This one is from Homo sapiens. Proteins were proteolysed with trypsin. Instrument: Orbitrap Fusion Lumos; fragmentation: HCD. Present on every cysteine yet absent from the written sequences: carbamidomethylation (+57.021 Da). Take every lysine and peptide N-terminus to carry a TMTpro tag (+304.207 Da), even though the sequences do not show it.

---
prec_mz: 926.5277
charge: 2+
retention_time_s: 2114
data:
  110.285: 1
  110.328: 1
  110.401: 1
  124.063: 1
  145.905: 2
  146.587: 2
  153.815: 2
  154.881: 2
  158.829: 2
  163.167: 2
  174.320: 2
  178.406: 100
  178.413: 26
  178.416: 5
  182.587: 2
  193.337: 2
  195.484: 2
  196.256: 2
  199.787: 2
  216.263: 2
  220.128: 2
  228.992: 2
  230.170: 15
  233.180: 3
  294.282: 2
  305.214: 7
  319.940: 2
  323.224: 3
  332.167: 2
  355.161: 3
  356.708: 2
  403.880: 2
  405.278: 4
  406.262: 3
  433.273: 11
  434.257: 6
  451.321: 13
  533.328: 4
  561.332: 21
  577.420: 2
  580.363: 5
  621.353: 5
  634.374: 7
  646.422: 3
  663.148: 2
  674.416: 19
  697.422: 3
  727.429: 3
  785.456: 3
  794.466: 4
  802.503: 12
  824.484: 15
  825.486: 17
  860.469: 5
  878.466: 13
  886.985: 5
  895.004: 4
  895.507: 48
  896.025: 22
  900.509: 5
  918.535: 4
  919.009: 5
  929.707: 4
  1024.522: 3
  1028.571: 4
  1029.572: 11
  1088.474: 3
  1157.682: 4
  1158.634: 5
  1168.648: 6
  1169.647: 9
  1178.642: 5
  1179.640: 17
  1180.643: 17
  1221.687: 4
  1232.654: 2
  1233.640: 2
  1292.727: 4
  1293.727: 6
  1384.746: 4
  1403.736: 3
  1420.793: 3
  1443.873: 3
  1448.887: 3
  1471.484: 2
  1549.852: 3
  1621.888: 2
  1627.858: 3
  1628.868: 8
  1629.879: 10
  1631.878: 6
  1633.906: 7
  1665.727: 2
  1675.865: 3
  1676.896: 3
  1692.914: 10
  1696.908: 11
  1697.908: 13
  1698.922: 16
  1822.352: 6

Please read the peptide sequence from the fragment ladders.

Precursor m/z 926.5277 at 2+ works out to 1851.041 Da neutral mass.

Starting from water plus a proton (19.018), the y series reads from the C-terminus:
y1 451.321: +432.303 = K(+304.21)
y2 580.363: +129.042 = E
y3 727.429: +147.066 = F
y4 824.484: +97.055 = P
y 1178.642: +354.158 = a gap that this step does not resolve
What remains between the final y ion and the whole peptide (MH+)? 673.41 = a gap that this step does not resolve

b ladder from the N-terminus, baseline proton = 1.007:
b1 433.273: +432.266 = Q with the terminal +304.21
b2 561.332: +128.059 = Q
b3 674.416: +113.084 = L/I
b5 900.509: +226.093 = a mass that would fit E + P
b6 1028.571: +128.062 = Q

These singly charged ions give only part of the sequence: QQL{226.093}QPFEK. L is written for L/I.

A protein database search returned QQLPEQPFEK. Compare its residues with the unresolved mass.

The gap of 226.093 is PE, calculated 226.095.
Whole peptide: calculated 1851.039 Da, measured 1851.041.

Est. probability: 99%
Peak annotations: b2 (561.332); b3 (674.416); y4 (824.484); y1 (451.321); b1 (433.273); tag ion (305.214); y7 (1178.642); y2 (580.363); b5 (900.509); b6 (1028.571); a1 (405.278); a3 (646.422); y3 (727.429)